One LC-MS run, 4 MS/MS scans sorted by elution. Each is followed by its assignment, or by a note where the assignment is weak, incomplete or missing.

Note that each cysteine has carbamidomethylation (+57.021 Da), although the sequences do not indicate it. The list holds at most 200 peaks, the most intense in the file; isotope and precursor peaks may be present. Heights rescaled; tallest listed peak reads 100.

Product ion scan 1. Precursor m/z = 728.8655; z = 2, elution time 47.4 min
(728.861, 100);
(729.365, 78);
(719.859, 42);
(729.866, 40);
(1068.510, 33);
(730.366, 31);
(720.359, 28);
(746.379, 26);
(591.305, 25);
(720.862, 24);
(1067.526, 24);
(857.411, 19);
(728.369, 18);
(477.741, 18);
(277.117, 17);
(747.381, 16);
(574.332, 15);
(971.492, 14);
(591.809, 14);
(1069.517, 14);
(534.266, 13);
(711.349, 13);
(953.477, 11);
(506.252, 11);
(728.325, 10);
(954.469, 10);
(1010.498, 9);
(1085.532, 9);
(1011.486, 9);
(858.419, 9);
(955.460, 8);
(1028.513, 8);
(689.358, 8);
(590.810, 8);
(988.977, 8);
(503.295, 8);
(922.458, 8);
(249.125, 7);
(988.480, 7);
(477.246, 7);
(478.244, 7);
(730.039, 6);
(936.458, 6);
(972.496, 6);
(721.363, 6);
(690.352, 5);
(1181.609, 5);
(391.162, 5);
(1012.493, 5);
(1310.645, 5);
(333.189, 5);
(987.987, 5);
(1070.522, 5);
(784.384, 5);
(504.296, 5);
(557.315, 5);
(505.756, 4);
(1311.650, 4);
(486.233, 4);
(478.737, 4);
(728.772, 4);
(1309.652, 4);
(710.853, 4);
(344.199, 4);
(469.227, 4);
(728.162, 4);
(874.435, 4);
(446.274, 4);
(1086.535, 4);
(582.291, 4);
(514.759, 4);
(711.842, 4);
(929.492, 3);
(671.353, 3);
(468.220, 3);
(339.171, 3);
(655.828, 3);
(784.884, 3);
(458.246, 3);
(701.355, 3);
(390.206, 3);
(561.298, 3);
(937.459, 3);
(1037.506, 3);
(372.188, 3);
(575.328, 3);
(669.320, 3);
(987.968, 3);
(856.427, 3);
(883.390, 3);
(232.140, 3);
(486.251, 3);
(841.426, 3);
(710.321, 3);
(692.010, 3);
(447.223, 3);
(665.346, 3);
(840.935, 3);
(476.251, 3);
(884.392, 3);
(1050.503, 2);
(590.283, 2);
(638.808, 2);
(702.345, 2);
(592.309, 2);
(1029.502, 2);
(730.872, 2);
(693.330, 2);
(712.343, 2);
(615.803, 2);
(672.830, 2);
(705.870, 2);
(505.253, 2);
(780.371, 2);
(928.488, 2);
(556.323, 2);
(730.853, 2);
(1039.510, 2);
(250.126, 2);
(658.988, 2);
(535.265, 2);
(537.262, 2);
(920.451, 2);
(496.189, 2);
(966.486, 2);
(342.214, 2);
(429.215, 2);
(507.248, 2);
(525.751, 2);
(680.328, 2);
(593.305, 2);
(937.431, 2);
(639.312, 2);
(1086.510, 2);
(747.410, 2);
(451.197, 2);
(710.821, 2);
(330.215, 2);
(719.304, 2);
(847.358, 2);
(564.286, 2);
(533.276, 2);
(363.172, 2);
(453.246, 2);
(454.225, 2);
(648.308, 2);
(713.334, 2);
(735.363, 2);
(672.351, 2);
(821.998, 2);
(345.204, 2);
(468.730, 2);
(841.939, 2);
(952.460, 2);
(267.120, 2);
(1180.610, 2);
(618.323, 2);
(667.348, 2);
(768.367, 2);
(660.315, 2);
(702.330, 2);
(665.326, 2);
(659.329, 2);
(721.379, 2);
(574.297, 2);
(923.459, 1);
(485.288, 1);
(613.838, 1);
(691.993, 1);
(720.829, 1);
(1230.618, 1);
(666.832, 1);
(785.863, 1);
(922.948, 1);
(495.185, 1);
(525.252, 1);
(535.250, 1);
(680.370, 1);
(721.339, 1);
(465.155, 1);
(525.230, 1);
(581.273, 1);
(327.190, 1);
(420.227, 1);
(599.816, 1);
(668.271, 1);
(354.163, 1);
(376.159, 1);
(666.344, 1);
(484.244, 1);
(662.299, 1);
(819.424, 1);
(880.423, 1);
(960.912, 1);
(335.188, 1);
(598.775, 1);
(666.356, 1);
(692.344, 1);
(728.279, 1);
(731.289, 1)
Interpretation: unidentified

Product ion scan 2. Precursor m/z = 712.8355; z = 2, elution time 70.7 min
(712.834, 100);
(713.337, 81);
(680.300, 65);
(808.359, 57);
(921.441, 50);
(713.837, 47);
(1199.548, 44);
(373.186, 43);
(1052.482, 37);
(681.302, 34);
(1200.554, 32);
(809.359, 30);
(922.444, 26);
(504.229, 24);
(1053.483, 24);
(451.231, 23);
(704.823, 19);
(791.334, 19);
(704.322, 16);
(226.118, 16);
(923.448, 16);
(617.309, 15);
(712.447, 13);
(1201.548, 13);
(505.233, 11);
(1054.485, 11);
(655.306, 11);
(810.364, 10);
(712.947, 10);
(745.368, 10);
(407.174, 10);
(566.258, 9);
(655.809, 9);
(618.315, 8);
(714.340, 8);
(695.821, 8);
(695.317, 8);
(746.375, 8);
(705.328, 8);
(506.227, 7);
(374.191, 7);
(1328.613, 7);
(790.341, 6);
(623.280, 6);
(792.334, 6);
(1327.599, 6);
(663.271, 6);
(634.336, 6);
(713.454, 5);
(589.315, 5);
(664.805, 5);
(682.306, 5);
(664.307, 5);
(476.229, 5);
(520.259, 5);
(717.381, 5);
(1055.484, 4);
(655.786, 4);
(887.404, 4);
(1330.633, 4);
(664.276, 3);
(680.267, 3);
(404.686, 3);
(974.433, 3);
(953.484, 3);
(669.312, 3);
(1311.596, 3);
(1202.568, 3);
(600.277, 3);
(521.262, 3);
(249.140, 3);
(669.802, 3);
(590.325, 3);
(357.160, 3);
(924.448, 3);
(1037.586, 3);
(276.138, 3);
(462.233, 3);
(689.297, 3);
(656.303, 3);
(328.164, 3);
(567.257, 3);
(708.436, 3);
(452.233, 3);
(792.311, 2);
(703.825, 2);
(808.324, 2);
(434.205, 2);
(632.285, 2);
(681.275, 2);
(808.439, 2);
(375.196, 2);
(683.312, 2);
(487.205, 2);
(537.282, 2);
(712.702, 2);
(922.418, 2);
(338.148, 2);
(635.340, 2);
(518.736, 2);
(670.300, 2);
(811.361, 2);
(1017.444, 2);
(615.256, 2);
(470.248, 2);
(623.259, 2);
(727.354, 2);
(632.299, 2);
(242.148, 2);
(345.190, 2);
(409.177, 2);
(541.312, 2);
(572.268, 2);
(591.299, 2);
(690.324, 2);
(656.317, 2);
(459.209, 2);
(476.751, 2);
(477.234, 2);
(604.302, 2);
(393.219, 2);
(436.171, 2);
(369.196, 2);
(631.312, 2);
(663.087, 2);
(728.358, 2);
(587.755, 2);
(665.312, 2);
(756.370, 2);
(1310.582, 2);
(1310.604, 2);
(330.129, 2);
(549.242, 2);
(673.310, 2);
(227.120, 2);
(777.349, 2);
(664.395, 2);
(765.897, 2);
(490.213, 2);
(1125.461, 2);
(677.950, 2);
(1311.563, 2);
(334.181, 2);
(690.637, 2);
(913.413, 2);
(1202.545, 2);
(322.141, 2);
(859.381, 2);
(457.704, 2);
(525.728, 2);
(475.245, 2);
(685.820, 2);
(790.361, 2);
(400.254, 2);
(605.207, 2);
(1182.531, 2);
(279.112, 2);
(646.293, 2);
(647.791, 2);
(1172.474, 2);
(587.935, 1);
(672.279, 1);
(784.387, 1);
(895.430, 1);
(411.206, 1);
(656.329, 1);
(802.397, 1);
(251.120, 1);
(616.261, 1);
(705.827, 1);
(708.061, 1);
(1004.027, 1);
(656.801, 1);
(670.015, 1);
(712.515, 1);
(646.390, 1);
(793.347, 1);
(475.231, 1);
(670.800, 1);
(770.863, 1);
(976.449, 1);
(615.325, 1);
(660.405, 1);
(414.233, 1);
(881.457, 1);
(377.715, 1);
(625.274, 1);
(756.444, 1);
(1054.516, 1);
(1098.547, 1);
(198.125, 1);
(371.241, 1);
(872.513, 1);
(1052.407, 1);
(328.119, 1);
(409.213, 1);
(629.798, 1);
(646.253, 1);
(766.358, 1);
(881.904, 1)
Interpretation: PQFMLQGGDFER
Match probability: 99%
Mass error: +0.7 ppm
Explained intensity: 80%
Bond coverage: 9 of 11
Peak annotations: 198.125: a2 | 226.118: b2 | 227.120: b2 13C | 242.148: int LQ | 345.190: a3 | 373.186: b3 | 374.191: b3 13C | 375.196: b3 13C2 | 404.686: y7++ | 407.174: int QFM | 434.205: y3-NH3 | 451.231: y3 | 452.233: y3 13C | 476.229: a4 | 477.234: a4 13C | 487.205: b4-NH3 | 504.229: b4 | 505.233: b4 13C | 520.259: int QFML | 521.262: int QFML 13C | 566.258: y4 | 567.257: y4 13C | 589.315: a5 | 600.277: y10++ | 617.309: b5 | 618.315: b5 13C | 623.280: y5 | 655.306: y11-H2O++ | 655.786: y11-NH3++ | 655.809: y11-H2O++ 13C | 656.317: y11-H2O++ 13C2 | 663.271: y6-NH3 | 664.276: y6-NH3 13C | 664.307: y11++ | 664.805: y11++ 13C | 665.312: y11++ 13C2 | 680.300: y6 | 681.302: y6 13C | 682.306: y6 13C2 | 683.312: y6 13C3 | 703.825: precursor-H2O++ | 704.322: precursor-NH3++ | 704.823: precursor-NH3++ 13C | 705.328: precursor-NH3++ 13C2 | 705.827: precursor-NH3++ 13C3 | 712.834: precursor++ | 713.337: precursor++ 13C | 713.837: precursor++ 13C2 | 714.340: precursor++ 13C3 | 727.354: b6-H2O | 728.358: b6-H2O 13C | 745.368: b6 | 746.375: b6 13C | 784.387: b7-H2O | 790.341: y7-H2O | 791.334: y7-NH3 | 792.334: y7-NH3 13C | 802.397: b7 | 808.359: y7 | 809.359: y7 13C | 810.364: y7 13C2 | 811.361: y7 13C3 | 921.441: y8 | 922.444: y8 13C | 923.448: y8 13C2 | 924.448: y8 13C3 | 974.433: b9 | 1052.482: y9 | 1053.483: y9 13C | 1054.485: y9 13C2 | 1055.484: y9 13C3 | 1182.531: y10-NH3 | 1199.548: y10 | 1200.554: y10 13C | 1201.548: y10 13C2 | 1202.545: y10 13C3 | 1310.582: y11-NH3 | 1327.599: y11 | 1328.613: y11 13C

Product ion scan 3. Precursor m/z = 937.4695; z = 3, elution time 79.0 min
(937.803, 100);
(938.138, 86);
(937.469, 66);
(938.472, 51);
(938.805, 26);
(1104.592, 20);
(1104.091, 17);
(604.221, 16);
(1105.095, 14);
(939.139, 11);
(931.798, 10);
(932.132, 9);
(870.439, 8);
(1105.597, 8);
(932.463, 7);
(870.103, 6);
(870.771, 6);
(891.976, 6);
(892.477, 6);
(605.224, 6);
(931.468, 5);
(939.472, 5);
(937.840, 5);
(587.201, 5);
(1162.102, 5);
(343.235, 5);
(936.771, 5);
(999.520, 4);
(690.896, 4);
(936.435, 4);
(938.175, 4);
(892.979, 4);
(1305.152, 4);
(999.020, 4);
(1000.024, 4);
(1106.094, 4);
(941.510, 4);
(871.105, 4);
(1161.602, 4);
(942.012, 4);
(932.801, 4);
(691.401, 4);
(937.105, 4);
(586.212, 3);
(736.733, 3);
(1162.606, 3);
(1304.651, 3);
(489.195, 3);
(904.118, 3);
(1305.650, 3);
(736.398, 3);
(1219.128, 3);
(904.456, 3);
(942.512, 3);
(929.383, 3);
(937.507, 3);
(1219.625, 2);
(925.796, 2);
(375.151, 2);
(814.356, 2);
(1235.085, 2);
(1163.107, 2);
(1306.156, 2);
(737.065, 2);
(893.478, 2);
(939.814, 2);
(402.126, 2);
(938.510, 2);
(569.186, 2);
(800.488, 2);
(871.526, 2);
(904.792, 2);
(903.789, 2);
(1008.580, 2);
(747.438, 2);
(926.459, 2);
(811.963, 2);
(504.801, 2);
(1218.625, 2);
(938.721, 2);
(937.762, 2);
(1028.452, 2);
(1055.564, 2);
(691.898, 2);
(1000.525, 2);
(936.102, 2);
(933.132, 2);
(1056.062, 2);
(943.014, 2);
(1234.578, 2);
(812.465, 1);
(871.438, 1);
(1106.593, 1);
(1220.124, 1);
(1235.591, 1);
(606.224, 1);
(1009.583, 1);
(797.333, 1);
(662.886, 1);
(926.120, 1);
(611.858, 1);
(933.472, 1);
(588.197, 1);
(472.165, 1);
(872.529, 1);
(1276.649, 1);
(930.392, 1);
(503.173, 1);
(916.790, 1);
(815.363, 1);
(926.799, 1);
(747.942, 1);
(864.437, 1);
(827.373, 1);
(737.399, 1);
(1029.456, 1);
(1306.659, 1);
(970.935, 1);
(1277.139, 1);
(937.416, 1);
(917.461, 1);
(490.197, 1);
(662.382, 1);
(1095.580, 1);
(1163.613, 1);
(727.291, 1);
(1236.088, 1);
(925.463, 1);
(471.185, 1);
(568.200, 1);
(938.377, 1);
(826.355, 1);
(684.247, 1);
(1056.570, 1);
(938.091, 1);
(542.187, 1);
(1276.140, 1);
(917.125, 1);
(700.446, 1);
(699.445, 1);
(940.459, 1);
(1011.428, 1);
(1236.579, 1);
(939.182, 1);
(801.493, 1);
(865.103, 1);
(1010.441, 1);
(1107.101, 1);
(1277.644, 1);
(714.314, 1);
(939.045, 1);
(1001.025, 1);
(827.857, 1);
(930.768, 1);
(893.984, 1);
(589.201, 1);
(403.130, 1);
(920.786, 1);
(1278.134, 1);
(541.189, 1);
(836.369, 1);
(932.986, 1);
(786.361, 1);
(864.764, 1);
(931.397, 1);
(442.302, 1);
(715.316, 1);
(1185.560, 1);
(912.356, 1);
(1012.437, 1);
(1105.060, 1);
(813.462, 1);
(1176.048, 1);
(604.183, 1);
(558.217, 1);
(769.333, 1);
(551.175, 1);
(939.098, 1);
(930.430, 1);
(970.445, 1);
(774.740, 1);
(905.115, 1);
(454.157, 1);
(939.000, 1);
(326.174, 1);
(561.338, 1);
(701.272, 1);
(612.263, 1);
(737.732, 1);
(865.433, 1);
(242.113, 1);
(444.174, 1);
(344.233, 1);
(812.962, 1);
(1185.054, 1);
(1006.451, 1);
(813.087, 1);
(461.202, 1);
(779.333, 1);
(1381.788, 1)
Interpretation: unassigned

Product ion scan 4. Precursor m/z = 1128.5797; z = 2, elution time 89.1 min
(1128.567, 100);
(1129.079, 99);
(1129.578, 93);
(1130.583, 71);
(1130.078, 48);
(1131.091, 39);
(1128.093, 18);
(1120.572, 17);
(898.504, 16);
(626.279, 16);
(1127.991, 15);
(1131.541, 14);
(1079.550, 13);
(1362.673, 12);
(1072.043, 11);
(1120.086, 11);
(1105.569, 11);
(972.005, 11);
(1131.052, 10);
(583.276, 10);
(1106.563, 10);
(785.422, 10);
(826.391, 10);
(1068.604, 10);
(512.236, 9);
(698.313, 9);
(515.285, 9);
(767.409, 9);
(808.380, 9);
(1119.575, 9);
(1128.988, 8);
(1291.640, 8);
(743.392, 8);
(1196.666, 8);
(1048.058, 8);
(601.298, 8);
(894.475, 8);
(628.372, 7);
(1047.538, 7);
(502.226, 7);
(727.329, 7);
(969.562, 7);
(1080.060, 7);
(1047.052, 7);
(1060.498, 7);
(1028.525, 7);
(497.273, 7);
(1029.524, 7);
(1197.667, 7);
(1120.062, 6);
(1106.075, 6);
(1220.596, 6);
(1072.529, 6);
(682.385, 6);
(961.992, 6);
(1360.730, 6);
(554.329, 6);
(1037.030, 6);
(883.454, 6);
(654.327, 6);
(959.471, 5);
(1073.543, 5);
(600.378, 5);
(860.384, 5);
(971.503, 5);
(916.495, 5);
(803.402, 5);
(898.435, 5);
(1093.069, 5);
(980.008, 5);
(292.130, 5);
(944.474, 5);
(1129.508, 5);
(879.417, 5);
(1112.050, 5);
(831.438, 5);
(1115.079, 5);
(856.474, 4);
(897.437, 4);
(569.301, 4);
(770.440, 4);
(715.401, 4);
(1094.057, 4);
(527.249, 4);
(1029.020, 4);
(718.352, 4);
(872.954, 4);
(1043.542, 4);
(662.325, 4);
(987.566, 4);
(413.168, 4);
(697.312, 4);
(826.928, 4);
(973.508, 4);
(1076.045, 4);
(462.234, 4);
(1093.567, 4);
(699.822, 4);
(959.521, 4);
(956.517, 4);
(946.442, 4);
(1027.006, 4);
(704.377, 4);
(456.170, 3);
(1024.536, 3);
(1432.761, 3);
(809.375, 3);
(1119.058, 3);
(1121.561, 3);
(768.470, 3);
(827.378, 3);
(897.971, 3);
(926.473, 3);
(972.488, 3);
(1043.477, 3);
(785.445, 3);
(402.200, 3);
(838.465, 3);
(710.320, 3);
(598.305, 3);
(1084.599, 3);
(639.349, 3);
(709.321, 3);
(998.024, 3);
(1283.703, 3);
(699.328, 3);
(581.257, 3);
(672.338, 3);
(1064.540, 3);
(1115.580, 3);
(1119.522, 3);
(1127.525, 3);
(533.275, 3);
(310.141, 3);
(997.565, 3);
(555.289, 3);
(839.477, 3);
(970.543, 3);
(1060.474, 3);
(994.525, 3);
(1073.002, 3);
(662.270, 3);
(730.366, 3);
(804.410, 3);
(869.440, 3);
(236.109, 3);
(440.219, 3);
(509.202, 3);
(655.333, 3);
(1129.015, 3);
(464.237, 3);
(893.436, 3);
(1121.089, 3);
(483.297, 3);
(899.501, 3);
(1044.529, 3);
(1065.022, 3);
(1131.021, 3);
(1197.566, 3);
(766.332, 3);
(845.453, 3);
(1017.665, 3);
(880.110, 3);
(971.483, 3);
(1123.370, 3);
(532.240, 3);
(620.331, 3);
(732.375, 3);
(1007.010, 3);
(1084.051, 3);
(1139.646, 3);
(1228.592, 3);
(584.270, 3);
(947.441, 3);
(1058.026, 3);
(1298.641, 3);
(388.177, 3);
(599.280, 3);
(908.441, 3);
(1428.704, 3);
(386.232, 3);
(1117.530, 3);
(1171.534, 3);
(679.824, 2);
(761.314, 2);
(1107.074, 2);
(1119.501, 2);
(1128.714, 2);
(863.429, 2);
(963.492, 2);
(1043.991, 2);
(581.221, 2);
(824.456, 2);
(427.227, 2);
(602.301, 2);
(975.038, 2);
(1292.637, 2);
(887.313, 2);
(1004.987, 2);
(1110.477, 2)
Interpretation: none found

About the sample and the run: The origin of the sample is Adineta vaga. Proteins were proteolysed with trypsin. Instrument used: timsTOF Pro.